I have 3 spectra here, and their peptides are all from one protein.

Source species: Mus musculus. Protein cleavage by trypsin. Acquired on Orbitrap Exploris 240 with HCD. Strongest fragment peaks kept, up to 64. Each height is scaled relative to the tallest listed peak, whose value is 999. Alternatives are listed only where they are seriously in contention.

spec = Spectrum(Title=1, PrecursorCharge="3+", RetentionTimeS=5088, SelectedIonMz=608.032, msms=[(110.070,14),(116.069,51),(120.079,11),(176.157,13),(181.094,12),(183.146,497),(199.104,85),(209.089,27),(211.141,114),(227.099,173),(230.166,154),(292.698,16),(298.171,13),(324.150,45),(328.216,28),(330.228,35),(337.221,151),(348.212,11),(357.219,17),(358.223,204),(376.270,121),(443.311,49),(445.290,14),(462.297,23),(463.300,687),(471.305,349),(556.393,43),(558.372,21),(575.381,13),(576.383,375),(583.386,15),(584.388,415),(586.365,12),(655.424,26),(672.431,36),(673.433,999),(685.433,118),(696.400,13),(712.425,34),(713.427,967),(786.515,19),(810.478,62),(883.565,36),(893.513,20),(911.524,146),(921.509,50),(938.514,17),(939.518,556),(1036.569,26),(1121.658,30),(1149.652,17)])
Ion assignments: y1 +K(+229.16) (376.270), y2 +S (463.300), y3 +L (576.383), y4 +P (673.433), y4++ (337.221), y5 +I (786.515), y6 +P (883.565), b1 +(+229.16)-Q (358.223), b2 +L (471.305), b3 +L (584.388), b4 +E (713.427), b5 +P (810.478), b6 +E (939.518), b7 +P (1036.569), b8 +I (1149.652), y2-H2O (445.290), y3-H2O (558.372), y4-H2O (655.424), y4-H2O++ (328.216), b4-NH3 (696.400), b6-H2O (921.509), a1 (330.228), a2 (443.311), a3 (556.393), a4 (685.433), a6 (911.524), a8 (1121.658), int PI-CO (183.146), int EP-CO (199.104), int EP-H2O (209.089), int PI (211.141), int EP (227.099), int PLS (298.171), int PEP (324.150), intact tag (230.166)
Candidates:
#1 (+229.16)-QLLEPEPIPLSK(+229.16) - very high

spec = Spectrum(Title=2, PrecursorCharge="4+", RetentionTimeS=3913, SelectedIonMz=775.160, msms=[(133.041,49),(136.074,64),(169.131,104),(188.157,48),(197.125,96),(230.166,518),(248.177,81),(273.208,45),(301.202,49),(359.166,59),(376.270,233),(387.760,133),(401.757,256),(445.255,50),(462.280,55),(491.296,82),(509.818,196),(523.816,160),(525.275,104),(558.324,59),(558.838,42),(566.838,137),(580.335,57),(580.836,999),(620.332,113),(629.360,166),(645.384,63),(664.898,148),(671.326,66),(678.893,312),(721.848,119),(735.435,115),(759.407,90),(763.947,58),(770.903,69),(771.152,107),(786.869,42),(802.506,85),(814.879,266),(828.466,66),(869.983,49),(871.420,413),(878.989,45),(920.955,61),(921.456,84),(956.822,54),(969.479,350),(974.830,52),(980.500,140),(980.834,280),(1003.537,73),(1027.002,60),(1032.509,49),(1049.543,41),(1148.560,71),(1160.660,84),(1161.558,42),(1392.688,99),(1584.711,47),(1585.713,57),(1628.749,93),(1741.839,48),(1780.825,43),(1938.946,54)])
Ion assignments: y1 +K(+229.16) (376.270), y2 +D (491.296), y3 +E (620.332), y6 +C(+57.02)IR (1049.543), y6++ (525.275), y8++ +YE (671.326), y9++ +T (721.848), y11 +GE (1628.749), y11++ (814.879), y12 +L (1741.839), y12++ (871.420), y13++ +V (920.955), y14++ +P (969.479), y17++ +PFN (1148.560), b1 +(+229.16)-A (301.202), b3 +GS (445.255), b4 +K(+229.16) (802.506), b4++ (401.757), b6++ +PF (523.816), b7 +N (1160.660), b7++ (580.836), b8++ +P (629.360), b9++ +V (678.893), b10++ +L (735.435), b11++ +G (763.947), b12++ +E (828.466), b13++ +T (878.989), y4-NH3 (759.407), y6-NH3 (1032.509), y7-NH3 (1161.558), b13-H2O++ (869.983), a1 (273.208), p-NH3++++ (770.903), int PV-CO (169.131), int PV (197.125), int PFN (359.166), immonium C(cam) (133.041), immonium Y (136.074), intact tag (230.166), p-NH3++++ isotope (771.152), y13++ isotope (921.456)
Candidates:
#1 (+229.16)-AGSK(+229.16)PFNPVLGETYEC(+57.02)IREDK(+229.16) - very high

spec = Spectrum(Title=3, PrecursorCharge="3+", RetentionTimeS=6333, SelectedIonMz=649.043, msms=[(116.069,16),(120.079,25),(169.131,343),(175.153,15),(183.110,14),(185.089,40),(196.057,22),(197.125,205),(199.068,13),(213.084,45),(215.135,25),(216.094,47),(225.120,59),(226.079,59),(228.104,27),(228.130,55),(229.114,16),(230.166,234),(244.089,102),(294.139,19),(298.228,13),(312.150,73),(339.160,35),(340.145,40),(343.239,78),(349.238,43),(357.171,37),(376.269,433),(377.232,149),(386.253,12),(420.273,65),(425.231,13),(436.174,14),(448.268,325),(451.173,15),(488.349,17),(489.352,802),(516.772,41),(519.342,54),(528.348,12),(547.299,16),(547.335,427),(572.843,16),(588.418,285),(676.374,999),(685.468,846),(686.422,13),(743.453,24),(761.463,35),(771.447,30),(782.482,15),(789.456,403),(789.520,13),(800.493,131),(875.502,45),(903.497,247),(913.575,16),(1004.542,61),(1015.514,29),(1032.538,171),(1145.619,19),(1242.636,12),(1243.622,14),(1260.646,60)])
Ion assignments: y1 +K(+229.16) (376.269), y2 +L (489.352), y3 +V (588.418), y4 +P (685.468), y4++ (343.239), y5 +D (800.493), y6 +L (913.575), b1 +(+229.16)-F (377.232), b2 +A (448.268), b3 +V (547.335), b4 +E (676.374), b5 +L (789.456), b6 +N (903.497), b7 +E (1032.538), b8 +L (1145.619), b9 +D (1260.646), y5-H2O (782.482), b5-H2O (771.447), b7-NH3 (1015.514), b9-H2O (1242.636), b9-NH3 (1243.622), a1 (349.238), a2 (420.273), a3 (519.342), a5 (761.463), a6 (875.502), a7 (1004.542), int PV-CO (169.131), int DP-CO (185.089), int PV (197.125), int DP (213.084), int NE-CO (216.094), int NE-H2O (226.079), int LN (228.130), int VE (229.114), int NE (244.089), int DPV (312.150), int ELN-H2O (339.160), int ELN (357.171), int LDPV (425.231), immonium F (120.079), intact tag (230.166)
Candidates:
#1 (+229.16)-FAVELNELDPVLK(+229.16) - very high

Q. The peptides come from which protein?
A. Oxysterol-binding protein-related protein 6 (Osbpl6, Q8BXR9).

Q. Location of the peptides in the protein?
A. QLLEPEPIPLSK (54-65), AGSKPFNPVLGETYECIREDK (668-688), FAVELNELDPVLK (856-868).

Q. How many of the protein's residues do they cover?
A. The sequence coverage is 46 of 959 residues, equal to 5%.